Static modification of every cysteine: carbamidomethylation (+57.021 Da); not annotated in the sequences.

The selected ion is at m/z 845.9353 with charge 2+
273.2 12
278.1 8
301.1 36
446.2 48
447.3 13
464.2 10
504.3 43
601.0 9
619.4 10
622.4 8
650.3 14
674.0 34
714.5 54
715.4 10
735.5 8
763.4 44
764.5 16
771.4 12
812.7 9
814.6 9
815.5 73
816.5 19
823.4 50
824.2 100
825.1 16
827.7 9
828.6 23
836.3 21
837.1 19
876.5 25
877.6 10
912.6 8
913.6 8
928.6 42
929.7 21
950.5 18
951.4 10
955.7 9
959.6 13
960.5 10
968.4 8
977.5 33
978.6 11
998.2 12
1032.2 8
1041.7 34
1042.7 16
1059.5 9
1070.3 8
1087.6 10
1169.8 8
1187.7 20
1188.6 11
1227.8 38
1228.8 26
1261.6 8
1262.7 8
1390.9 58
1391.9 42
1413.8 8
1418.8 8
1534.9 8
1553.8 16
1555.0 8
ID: HYYWLLTPLPEMK
ID confidence: 99%
Other candidates: n/a
PTMs: none; Molecular formula: C83H119N17O19S; Error: -1.7 ppm; Matched intensity: 65%; Backbone bonds with an ion: 9 of 12; From protein: Complex 1 LYR protein domain-containing protein (Tb10.61.1790, Q388C0); Position in protein: 210-222; Stretches of unproven order: P8-L9, P10-E11, M12-K13
Fragment annotation:
278.1	y2
504.3	y4
714.5	y6
815.5	y7
928.6	y8
1041.7	y9
1227.8	y10
1390.9	y11
1553.8	y12
301.1	b2
464.2	b3
650.3	b4
763.4	b5
876.5	b6
977.5	b7
1187.7	b9
1413.8	b11
446.2	b3-18
959.6	b7-18
1169.8	b9-18
273.2	a2
622.4	a4
447.3	b3-18 isotope
715.4	y6 isotope
764.5	b5 isotope
816.5	y7 isotope
877.6	b6 isotope
929.7	y8 isotope
960.5	b7-18 isotope
978.6	b7 isotope
1042.7	y9 isotope
1188.6	b9 isotope
1228.8	y10 isotope
1391.9	y11 isotope
1555.0	y12 isotope

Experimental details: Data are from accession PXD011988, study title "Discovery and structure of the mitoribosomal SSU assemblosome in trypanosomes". Taxonomy: Trypanosoma brucei brucei TREU927. The sample: strain: TREU927; material: affinity-purified mitoribosomal small subunit assembly intermediate. Enzyme: trypsin. The mass spectrometer used for acquisition was LTQ Orbitrap Elite. MS2 resolution: low (0.5 m/z tolerance).